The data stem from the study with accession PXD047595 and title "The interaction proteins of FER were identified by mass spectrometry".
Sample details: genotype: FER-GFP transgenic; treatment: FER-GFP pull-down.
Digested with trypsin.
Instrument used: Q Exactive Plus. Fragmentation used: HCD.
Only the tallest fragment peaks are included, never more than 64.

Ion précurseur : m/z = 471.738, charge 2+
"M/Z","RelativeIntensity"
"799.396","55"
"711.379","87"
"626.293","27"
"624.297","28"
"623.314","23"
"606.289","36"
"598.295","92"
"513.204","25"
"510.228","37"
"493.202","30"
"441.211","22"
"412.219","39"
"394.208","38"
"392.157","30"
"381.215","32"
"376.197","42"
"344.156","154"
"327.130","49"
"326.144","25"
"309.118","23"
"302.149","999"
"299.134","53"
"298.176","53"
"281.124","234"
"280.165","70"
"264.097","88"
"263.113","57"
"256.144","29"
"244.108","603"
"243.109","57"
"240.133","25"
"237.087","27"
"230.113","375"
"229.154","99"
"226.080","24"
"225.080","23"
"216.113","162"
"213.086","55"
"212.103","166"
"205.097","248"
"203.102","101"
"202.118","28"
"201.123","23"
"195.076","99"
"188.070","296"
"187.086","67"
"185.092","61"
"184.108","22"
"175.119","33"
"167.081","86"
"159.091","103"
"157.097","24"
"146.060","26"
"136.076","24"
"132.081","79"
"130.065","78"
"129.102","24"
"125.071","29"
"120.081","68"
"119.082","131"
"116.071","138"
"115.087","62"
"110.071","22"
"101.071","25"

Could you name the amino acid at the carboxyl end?
W = tryptophan.

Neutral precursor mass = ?
Neutral mass: 941.461 Da; formula: (m/z − 1.00728) × 2.

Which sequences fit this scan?
TQNPSLPW
Confidence: confident

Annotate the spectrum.
302.149 is y2 | 230.113 is b2 | 205.097 is y1 | 281.124 is internal-NPS-H2O | 212.103 is b2-H2O | 344.156 is b3 | 159.091 is imm W | 280.165 is internal-PSL-H2O | 187.086 is y1-H2O | 213.086 is b2-NH3 | 299.134 is internal-NPS | 298.176 is internal-PSL | 327.130 is b3-NH3 | 412.219 is internal-NPSL | 510.228 is b5-H2O | 624.297 is b6-NH3 | 202.118 is a2 | 101.071 is imm Q | 326.144 is b3-H2O | 623.314 is b6-H2O | 441.211 is b4

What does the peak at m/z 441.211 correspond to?
m/z 441.211 = b4; the first 4 residues (TQNP), charge 1+.

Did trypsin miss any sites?
Missed cleavages: none.

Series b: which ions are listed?
b2, b3 and b4.

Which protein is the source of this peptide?
Receptor-like protein kinase FERONIA (FER, Q9SCZ4), residues 625 to 632; it is shared, with other genes numbering 5.